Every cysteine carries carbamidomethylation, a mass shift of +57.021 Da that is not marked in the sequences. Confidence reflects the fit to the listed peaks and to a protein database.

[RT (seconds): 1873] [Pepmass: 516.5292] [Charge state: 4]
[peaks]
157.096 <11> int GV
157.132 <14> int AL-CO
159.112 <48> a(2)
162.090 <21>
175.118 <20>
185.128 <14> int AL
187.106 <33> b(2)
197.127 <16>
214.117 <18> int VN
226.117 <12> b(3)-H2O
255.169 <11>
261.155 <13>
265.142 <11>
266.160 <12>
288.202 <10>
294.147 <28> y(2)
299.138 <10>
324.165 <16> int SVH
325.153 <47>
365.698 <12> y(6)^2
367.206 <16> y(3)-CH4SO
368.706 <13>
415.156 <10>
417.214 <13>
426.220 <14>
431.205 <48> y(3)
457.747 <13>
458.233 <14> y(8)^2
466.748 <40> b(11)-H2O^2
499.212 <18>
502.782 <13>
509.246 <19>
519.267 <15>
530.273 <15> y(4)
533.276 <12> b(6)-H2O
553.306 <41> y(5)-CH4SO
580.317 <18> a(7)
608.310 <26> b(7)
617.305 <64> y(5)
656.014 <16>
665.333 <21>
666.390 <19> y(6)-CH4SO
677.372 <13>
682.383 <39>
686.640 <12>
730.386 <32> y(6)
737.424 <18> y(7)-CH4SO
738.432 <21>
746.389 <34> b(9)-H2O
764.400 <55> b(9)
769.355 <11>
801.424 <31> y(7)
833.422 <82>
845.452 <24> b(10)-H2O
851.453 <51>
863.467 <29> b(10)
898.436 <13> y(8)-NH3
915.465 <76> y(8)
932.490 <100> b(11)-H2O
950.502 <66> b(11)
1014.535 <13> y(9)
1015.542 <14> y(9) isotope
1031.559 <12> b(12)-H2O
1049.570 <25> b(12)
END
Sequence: VSGGLHGVGVSVVNALSVHM(+15.99)K (very strong)
Mods: oxidation on M20
Elemental formula: C89H151N27O27S
Calculated monoisotopic mass: 2062.0993 Da
Source protein: DNA gyrase subunit B (gyrB, A5FHP2)
Organism: Flavobacterium johnsoniae

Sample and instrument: The sample material stems from Flavobacterium johnsoniae UW101. Sample details: strain: UW101; material: soluble fraction; extract: SDS-PAGE gel bands, trypsin digest. Peptides were generated by digestion with trypsin. The mass spectrometer was Orbitrap Fusion Lumos.